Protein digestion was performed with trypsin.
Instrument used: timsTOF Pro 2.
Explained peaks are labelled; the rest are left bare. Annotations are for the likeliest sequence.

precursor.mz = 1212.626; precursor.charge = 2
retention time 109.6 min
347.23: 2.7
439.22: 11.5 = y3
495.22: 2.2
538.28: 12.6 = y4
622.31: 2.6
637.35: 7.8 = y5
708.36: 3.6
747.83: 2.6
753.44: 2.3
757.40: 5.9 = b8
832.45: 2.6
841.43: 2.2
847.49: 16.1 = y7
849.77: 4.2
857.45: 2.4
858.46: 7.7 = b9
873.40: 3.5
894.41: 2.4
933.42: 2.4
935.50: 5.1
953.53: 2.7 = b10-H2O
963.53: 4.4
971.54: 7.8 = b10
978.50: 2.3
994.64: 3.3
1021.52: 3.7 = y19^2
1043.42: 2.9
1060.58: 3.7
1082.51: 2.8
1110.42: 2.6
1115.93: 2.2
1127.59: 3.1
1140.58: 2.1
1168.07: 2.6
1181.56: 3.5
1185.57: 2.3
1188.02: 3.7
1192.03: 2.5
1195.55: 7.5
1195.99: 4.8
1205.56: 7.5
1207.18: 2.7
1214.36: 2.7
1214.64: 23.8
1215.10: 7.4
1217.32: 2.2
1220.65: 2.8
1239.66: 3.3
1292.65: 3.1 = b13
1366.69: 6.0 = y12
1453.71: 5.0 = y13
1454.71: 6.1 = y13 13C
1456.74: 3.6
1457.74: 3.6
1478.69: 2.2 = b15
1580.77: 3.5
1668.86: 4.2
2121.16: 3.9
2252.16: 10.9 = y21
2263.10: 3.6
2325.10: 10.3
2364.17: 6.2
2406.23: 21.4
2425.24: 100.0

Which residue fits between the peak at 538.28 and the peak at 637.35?
It works out to 99.07, which fits valine (V) (residue mass 99.07).

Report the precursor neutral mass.
It comes to 2423.237 Da, via (m/z − 1.00728) × 2.

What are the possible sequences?
ATPLSSTVTLSM[Oxidation]SADVPLVVEYK, confident

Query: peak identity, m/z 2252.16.
That peak, m/z 2252.16, is y21: the last 21 residues (PLSSTVTLSMSADVPLVVEYK), charge 1+.

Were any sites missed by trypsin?
None.

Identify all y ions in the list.
y3, y4, y5, y7, y12, y13, y19 and y21.

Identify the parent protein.
Proliferating cell nuclear antigen (PCNA, P12004), residues 218 to 240.